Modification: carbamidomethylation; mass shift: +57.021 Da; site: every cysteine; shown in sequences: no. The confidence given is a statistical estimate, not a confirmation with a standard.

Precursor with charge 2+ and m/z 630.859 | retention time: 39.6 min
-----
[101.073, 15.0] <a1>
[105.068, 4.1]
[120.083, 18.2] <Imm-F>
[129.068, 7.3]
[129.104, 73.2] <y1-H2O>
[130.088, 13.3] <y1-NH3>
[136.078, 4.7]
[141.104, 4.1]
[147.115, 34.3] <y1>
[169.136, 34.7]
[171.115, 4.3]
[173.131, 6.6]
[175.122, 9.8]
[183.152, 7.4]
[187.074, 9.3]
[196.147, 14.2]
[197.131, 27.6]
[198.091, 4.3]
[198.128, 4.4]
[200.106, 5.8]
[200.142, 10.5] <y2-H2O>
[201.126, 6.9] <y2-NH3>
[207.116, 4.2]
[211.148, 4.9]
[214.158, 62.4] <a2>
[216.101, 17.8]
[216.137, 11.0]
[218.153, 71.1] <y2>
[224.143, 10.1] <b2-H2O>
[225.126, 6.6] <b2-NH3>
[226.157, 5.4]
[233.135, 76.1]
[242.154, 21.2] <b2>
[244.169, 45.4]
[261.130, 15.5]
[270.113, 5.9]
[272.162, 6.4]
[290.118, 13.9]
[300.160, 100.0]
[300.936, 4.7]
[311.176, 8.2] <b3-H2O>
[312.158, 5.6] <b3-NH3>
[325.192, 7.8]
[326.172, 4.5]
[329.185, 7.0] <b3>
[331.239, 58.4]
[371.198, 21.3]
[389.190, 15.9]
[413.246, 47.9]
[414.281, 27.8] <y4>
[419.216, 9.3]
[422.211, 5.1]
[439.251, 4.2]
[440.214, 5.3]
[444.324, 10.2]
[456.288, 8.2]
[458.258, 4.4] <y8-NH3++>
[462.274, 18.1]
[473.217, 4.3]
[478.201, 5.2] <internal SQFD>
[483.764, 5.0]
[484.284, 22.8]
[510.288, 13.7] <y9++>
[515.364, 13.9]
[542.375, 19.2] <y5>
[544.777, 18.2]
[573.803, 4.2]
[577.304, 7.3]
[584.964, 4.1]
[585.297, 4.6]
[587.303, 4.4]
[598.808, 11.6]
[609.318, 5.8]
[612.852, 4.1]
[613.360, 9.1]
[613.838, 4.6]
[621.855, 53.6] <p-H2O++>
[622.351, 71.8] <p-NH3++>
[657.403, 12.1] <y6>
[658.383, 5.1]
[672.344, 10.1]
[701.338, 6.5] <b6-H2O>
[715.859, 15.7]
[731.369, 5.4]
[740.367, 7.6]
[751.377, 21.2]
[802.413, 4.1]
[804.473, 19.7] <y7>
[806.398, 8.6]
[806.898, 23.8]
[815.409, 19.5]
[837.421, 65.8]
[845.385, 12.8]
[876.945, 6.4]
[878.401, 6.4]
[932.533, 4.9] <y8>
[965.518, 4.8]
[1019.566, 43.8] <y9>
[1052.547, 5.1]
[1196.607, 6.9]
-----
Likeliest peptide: QISQFDKPVAK 0.99
Modifications: none
Formula: C57H93N15O17
Monoisotopic mass: 1259.6874 Da
Matched intensity: 39%
Cleavages seen: 8 of 10
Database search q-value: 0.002
From protein: Aspartyl/glutamyl-tRNA(Asn/Gln) amidotransferase subunit B (gatB, A0A1D2LXJ6)
Location: 91-101
Organism: Brochothrix thermosphacta
Observed mass: 1259.703 Da

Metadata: The sample: material: bacterial cells; medium: meat simulation medium; time: exponential growth phase. The sample was digested using trypsin. Mass spectrometer: Q Exactive HF-X. Fragmentation method: HCD.